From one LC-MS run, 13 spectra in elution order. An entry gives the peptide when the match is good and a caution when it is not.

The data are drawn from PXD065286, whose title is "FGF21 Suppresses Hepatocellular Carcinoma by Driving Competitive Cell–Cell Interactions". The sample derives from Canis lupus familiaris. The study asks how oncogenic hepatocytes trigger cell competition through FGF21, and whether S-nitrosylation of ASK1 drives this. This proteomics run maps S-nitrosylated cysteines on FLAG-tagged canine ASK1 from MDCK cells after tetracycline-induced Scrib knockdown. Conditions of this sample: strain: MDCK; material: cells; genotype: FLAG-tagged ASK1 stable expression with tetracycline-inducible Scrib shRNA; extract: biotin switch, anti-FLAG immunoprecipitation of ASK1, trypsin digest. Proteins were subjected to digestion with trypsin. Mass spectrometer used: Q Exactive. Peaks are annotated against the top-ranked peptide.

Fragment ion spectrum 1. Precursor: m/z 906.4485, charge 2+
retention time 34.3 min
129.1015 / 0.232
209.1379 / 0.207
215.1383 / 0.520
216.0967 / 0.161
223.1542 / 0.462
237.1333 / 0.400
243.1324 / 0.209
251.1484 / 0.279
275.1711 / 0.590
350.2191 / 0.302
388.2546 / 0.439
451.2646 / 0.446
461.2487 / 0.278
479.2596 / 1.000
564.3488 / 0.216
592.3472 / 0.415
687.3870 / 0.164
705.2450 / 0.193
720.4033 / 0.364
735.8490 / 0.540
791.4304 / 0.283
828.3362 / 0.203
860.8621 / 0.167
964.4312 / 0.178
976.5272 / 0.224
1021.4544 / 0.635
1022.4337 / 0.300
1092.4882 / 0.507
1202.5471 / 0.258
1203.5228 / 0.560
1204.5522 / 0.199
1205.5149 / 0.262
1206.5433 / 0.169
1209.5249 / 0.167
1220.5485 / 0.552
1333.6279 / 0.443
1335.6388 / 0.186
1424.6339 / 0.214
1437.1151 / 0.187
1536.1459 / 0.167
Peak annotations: [(275.1711, "y3 +GAK"), (388.2546, "y4 +I"), (964.4312, "y9"), (1021.4544, "y10 +G"), (1092.4882, "y11 +A"), (1220.5485, "y12 +Q"), (1333.6279, "y13 +L"), (735.8490, "y14²⁺ +H"), (243.1324, "b2 +EI"), (479.2596, "b4 +VH"), (592.3472, "b5 +L"), (720.4033, "b6 +Q"), (791.4304, "b7 +A"), (976.5272, "b9 +GQ"), (1424.6339, "b13"), (129.1015, "y1-H2O"), (1203.5228, "y12-NH3"), (461.2487, "b4-H2O"), (215.1383, "a2"), (451.2646, "a4"), (564.3488, "a5"), (209.1379, "int(VH-CO)"), (223.1542, "int(HL-CO)"), (237.1333, "int(VH)"), (251.1484, "int(HL)"), (350.2191, "int(IVH)")]
Peptide: EIVHLQAGQC[+45.9877]GNQIGAK (0.45) or EIVHIQAGQC[+45.9877]GNQIGAK (0.45)

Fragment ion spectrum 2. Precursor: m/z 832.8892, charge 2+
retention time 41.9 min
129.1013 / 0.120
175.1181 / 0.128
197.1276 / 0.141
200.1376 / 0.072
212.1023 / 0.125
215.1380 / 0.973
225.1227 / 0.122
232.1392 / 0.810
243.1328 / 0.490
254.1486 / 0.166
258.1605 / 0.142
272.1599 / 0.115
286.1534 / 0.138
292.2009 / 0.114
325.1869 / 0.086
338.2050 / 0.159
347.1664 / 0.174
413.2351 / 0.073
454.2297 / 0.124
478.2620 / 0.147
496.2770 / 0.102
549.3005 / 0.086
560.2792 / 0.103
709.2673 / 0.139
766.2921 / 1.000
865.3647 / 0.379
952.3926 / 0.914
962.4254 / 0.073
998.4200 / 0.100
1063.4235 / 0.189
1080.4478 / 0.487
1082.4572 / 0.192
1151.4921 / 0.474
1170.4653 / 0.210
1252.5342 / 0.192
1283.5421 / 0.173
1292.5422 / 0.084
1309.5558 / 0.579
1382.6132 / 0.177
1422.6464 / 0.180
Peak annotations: [(175.1181, "y1 +R"), (232.1392, "y2 +G"), (347.1664, "y3 +D"), (560.2792, "y5 +NV"), (709.2673, "y6 +C[+45.9877]"), (766.2921, "y7 +G"), (865.3647, "y8 +V"), (952.3926, "y9 +S"), (1080.4478, "y10 +Q"), (1151.4921, "y11 +A"), (1252.5342, "y12 +T"), (1309.5558, "y13 +G"), (1422.6464, "y14 +L"), (243.1328, "b2 +EI"), (413.2351, "b4 +LG"), (1063.4235, "y10-NH3"), (1292.5422, "y13-NH3"), (225.1227, "b2-H2O"), (338.2050, "b3-H2O"), (496.2770, "b5-H2O"), (215.1380, "a2"), (254.1486, "int(LGT-H2O)"), (272.1599, "int(LGT)")]
Peptide: EILGTAQSVGC[+45.9877]NVDGR (0.90)

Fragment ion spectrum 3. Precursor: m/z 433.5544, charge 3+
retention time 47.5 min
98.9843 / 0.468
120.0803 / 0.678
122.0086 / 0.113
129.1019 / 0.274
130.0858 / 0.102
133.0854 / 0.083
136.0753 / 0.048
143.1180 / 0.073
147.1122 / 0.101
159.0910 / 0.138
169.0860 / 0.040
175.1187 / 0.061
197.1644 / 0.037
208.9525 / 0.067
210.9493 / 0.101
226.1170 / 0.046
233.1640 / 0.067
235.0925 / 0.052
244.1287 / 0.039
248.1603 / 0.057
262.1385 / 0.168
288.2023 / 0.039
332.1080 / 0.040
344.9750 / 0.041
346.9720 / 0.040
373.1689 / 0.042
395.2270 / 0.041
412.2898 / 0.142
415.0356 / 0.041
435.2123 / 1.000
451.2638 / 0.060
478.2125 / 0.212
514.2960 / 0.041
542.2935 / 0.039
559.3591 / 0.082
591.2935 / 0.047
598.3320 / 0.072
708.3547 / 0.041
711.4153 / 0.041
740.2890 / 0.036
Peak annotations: [(147.1122, "y1 +K"), (262.1385, "y2 +D"), (478.2125, "y4 +SE"), (591.2935, "y5 +L"), (740.2890, "y6 +C[+45.9877]"), (412.2898, "b4"), (559.3591, "b5 +F"), (708.3547, "b6 +C[+45.9877]"), (129.1019, "y1-H2O"), (130.0858, "y1-NH3"), (244.1287, "y2-H2O"), (373.1689, "y3-H2O"), (332.1080, "int(SED)"), (120.0803, "imm. F")]
Peptide: KAVLFC[+45.9877]LSEDK (0.90)

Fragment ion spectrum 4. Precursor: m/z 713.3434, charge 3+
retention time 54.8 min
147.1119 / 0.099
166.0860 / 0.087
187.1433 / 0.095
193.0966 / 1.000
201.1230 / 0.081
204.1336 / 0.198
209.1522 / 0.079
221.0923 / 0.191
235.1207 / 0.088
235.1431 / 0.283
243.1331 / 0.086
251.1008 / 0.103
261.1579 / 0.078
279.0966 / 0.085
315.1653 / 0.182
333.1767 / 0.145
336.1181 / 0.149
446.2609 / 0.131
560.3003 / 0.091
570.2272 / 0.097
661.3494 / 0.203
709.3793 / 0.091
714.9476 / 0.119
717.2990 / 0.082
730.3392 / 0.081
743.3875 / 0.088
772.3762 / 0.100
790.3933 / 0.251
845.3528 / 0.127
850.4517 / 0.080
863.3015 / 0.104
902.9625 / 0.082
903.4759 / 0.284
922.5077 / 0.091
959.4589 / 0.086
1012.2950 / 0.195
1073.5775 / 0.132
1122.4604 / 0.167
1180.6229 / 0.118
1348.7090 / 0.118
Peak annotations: [(147.1119, "y1 +K"), (204.1336, "y2 +G"), (333.1767, "y3 +E"), (446.2609, "y4 +L"), (560.3003, "y5 +N"), (661.3494, "y6 +T"), (790.3933, "y7 +E"), (903.4759, "y8 +L"), (1073.5775, "y10 +GI"), (1348.7090, "y12 +FQ"), (743.3875, "y13²⁺ +H"), (959.4589, "y17²⁺"), (221.0923, "b2 +GY"), (336.1181, "b3 +D"), (1122.4604, "b10"), (315.1653, "y3-H2O"), (772.3762, "y7-H2O"), (730.3392, "b13-H2O²⁺"), (193.0966, "a2"), (235.1207, "int(PH)"), (243.1331, "int(LE)"), (251.1008, "int(YD-CO)"), (279.0966, "int(YD)")]
Peptide: GYDYGPHFQGILETNLEGK (0.99)

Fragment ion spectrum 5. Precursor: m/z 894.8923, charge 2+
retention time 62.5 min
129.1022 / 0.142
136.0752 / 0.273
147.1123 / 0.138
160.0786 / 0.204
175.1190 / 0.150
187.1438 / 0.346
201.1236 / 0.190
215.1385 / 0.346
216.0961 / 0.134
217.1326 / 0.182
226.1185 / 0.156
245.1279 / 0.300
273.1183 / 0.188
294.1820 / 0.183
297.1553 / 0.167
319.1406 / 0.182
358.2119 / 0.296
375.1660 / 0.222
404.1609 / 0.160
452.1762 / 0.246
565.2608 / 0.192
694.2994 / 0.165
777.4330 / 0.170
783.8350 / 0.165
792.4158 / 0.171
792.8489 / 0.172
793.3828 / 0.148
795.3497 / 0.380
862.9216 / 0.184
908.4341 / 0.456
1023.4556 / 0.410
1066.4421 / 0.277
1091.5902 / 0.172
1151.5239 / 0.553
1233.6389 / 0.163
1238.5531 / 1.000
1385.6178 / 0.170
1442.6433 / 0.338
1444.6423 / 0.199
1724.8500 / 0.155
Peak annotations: [(175.1190, "y1 +R"), (452.1762, "y3 +C[+45.9877]Q"), (565.2608, "y4 +I"), (694.2994, "y5 +E"), (795.3497, "y6 +T"), (908.4341, "y7 +L"), (1023.4556, "y8 +D"), (1151.5239, "y10 +GA"), (1238.5531, "y11 +S"), (1385.6178, "y12 +F"), (1442.6433, "y13 +G"), (404.1609, "b4"), (319.1406, "a3"), (187.1438, "int(LT-CO)"), (215.1385, "int(LT)"), (216.0961, "int(TN)"), (273.1183, "int(TNG)")]
Peptide: MTNGFSGADLTEIC[+45.9877]QR (0.90)

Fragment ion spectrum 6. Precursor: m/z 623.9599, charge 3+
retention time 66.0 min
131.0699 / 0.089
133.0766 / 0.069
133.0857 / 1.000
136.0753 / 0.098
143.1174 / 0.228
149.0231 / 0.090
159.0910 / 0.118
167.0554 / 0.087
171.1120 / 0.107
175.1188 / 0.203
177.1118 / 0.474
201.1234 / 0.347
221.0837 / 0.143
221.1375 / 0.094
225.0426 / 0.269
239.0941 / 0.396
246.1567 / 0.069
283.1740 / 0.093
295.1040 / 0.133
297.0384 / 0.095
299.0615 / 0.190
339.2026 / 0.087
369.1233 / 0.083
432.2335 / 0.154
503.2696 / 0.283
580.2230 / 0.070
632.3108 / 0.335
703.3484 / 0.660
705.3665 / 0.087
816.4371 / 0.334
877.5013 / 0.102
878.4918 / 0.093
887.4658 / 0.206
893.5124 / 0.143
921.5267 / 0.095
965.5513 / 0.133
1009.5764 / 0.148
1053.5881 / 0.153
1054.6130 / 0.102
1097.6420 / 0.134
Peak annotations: [(175.1188, "y1 +R"), (246.1567, "y2 +A"), (432.2335, "y3 +W"), (503.2696, "y4 +A"), (632.3108, "y5 +E"), (703.3484, "y6 +A"), (816.4371, "y7 +I"), (887.4658, "y8 +A"), (171.1120, "b2 +AV"), (580.2230, "b5 +C[+45.9877]M[+15.9949]L"), (143.1174, "a2"), (159.0910, "imm. W")]
Peptide: AVC[+45.9877]M[+15.9949]LSNTTAIAEAWAR (0.90)

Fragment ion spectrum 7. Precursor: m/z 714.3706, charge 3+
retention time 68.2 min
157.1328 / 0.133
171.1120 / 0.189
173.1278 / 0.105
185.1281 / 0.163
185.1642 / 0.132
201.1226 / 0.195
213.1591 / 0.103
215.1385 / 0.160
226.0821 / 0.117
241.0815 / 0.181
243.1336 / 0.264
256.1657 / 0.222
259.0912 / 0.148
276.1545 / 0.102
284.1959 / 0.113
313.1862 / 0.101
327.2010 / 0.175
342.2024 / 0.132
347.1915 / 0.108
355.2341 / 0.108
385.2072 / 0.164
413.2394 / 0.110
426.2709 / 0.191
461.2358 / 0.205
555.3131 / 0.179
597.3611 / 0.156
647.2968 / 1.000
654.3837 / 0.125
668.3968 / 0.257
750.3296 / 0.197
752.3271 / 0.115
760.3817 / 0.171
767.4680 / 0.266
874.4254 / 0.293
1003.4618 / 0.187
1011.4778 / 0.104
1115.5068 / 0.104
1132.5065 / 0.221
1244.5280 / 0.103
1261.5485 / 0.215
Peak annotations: [(276.1545, "y2 +EK"), (347.1915, "y3 +A"), (461.2358, "y4 +N"), (647.2968, "y6 +GE"), (760.3817, "y7 +L"), (874.4254, "y8 +N"), (1003.4618, "y9 +E"), (1132.5065, "y10 +E"), (1261.5485, "y11 +E"), (171.1120, "b2 +VA"), (284.1959, "b3 +I"), (355.2341, "b4 +A"), (426.2709, "b5 +A"), (668.3968, "b7 +LE"), (767.4680, "b8 +V"), (1244.5280, "y11-NH3"), (157.1328, "int(AI-CO)"), (185.1281, "int(AI)"), (185.1642, "int(VL-CO)"), (213.1591, "int(VL)"), (215.1385, "int(LE-CO)"), (241.0815, "int(EE-H2O)"), (243.1336, "int(LE)"), (256.1657, "int(AIA)"), (259.0912, "int(EE)"), (327.2010, "int(AIAA)"), (342.2024, "int(LEV)"), (385.2072, "int(AALE)"), (413.2394, "int(ALEV)")]
Peptide: VAIAALEVLEEENLGENAEK (0.99)

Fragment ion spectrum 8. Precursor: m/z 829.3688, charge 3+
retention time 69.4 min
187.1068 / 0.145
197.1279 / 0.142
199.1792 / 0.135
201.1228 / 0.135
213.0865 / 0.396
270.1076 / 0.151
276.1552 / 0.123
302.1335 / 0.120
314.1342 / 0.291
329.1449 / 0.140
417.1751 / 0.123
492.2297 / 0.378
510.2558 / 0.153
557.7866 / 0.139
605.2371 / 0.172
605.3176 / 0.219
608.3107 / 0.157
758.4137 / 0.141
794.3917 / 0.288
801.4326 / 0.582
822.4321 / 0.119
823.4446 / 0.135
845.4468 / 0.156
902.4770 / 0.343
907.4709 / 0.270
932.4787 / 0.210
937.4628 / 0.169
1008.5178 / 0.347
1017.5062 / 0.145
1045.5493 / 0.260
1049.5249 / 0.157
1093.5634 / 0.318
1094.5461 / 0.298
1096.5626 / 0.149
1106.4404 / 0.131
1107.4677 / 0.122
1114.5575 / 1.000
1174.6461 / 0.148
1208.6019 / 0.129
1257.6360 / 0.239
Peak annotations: [(276.1552, "y2 +EK"), (492.2297, "y4 +SE"), (605.3176, "y5 +I"), (801.4326, "y7 +PV"), (902.4770, "y8 +T"), (1017.5062, "y9 +D"), (1114.5575, "y10 +P"), (557.7866, "y10²⁺"), (605.2371, "b6"), (1096.5626, "y10-H2O"), (270.1076, "int(GPD)"), (314.1342, "int(DPT)"), (417.1751, "int(FGPD)"), (510.2558, "int(PDTPV)")]
Peptide: MGFGPDPTFSSC[+45.9877]VPDTPVISEEK (0.90)

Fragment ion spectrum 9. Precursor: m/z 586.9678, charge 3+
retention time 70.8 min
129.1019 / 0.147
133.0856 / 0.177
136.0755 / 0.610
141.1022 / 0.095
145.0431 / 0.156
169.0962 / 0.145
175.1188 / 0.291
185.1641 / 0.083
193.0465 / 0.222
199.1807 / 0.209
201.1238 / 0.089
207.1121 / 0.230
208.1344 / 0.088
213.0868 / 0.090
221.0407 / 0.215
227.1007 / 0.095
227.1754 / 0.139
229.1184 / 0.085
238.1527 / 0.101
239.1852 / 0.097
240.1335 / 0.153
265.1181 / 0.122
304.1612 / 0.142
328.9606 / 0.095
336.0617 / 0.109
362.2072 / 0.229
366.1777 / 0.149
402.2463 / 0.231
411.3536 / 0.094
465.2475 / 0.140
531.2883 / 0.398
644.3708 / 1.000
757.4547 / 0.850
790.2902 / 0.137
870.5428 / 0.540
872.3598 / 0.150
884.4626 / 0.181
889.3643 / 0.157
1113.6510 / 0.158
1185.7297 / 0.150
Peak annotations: [(175.1188, "y1 +R"), (402.2463, "y3 +NL"), (531.2883, "y4 +E"), (644.3708, "y5 +L"), (757.4547, "y6 +L"), (870.5428, "y7 +I"), (1113.6510, "y10 +GSV"), (221.0407, "b2 +AC[+45.9877]"), (790.2902, "b9"), (889.3643, "b10 +V"), (193.0465, "a2"), (141.1022, "int(PA-CO)"), (169.0962, "int(PA)"), (199.1807, "int(IL-CO)"), (213.0868, "int(DP)"), (227.1754, "int(IL)"), (240.1335, "int(PAA)")]
Peptide: AC[+45.9877]ADPAAGSVILLENLR (0.90)

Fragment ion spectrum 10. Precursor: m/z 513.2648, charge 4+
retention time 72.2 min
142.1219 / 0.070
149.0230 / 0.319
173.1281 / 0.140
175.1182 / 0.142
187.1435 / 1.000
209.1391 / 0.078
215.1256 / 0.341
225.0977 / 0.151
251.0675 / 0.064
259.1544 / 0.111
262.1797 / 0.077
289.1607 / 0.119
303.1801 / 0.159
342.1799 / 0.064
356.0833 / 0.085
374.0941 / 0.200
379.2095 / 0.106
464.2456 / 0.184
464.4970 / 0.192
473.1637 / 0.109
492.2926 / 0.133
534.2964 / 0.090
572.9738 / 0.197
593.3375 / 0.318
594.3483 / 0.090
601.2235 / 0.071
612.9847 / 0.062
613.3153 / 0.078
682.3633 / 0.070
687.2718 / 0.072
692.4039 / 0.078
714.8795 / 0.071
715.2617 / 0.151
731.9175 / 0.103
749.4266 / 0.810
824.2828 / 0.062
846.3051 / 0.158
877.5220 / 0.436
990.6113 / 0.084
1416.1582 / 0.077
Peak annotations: [(175.1182, "y1 +R"), (379.2095, "y3 +GF"), (492.2926, "y4 +L"), (593.3375, "y5 +T"), (692.4039, "y6 +V"), (749.4266, "y7 +G"), (877.5220, "y8 +K"), (990.6113, "y9 +I"), (731.9175, "y13²⁺"), (187.1435, "a2"), (225.0977, "int(SH)"), (356.0833, "int(C[+45.9877]SH-H2O)"), (374.0941, "int(C[+45.9877]SH)"), (473.1637, "int(C[+45.9877]SHV)")]
Peptide: TIC[+45.9877]SHVQNMIKGVTLGFR (0.90)

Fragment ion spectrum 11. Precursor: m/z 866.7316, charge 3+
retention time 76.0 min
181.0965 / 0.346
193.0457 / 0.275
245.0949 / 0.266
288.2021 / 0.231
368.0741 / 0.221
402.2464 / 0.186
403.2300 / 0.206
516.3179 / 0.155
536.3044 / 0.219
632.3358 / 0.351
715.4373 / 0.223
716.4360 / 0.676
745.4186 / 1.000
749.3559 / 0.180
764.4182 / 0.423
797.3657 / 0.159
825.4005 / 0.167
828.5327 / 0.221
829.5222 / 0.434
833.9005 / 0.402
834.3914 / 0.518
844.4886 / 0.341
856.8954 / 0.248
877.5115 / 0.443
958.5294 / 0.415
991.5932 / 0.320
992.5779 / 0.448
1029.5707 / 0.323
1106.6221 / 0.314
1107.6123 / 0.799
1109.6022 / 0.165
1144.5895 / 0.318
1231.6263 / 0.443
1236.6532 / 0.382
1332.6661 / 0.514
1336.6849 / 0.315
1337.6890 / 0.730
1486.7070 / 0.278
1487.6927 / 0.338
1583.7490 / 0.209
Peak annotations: [(288.2021, "y2 +LR"), (632.3358, "y5 +TNE"), (745.4186, "y6 +L"), (844.4886, "y7 +V"), (958.5294, "y8 +N"), (1029.5707, "y9 +A"), (1144.5895, "y10 +D"), (1231.6263, "y11 +S"), (1332.6661, "y12 +T"), (368.0741, "int(M[+15.9949]AC[+45.9877])")]
Peptide: LNEDM[+15.9949]AC[+45.9877]SVAGITSDANVLTNELR (0.90)

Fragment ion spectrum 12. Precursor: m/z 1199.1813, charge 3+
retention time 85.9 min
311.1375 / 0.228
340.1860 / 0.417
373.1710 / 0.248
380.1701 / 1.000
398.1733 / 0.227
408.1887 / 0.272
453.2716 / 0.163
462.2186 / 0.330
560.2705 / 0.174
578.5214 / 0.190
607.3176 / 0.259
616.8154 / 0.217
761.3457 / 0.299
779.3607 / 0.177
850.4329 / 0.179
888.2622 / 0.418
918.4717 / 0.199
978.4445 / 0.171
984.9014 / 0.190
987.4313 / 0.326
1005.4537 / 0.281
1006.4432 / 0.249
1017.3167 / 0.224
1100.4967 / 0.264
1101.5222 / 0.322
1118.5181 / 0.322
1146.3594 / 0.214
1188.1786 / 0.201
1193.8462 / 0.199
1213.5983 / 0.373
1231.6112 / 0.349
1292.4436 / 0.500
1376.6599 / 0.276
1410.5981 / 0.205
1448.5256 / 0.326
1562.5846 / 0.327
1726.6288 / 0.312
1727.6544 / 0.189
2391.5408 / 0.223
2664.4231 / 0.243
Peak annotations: [(462.2186, "y4"), (888.2622, "y7 +C[+45.9877]C[+45.9877]Q"), (1017.3167, "y8 +E"), (1292.4436, "y10 +FQ"), (1448.5256, "y12 +GV"), (1562.5846, "y13 +N"), (779.3607, "b6"), (1005.4537, "b8 +PE"), (1118.5181, "b9 +L"), (1231.6112, "b10 +L"), (373.1710, "y3-H2O"), (380.1701, "b3-H2O"), (761.3457, "b6-H2O"), (987.4313, "b8-H2O"), (1213.5983, "b10-H2O"), (607.3176, "b10-H2O²⁺"), (1376.6599, "b11-H2O"), (311.1375, "int(YF)"), (340.1860, "int(PEL)"), (398.1733, "int(YYA)"), (408.1887, "int(PYF)"), (453.2716, "int(PELL)")]
Peptide: HPYFYAPELLYYANKYNGVFQEC[+45.9877]C[+45.9877]QAEDK (0.90)

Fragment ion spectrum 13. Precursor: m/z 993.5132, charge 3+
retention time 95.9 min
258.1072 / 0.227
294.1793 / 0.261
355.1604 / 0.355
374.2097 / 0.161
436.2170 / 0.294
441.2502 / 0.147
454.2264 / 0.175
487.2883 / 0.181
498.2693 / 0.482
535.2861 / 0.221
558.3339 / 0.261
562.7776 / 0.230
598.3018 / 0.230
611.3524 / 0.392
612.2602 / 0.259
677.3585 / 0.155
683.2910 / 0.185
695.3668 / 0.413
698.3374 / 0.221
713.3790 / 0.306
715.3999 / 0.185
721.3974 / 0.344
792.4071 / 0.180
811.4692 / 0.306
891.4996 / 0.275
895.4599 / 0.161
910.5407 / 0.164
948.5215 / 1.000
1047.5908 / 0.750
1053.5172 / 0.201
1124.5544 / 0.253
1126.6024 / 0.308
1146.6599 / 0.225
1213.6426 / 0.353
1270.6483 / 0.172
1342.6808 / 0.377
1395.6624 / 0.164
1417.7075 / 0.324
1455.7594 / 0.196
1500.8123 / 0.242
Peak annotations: [(558.3339, "y5"), (721.3974, "y6 +Y"), (891.4996, "y8 +GI"), (948.5215, "y9 +G"), (1047.5908, "y10 +V"), (1146.6599, "y11 +V"), (1500.8123, "y14 +PEQ"), (355.1604, "int(PEQ)"), (454.2264, "int(PEQV)"), (487.2883, "int(PIYL)"), (715.3999, "int(PIYLVE)")]
Peptide: LMEPIYLVEIQC[+45.9877]PEQVVGGIYGVLNR (0.90)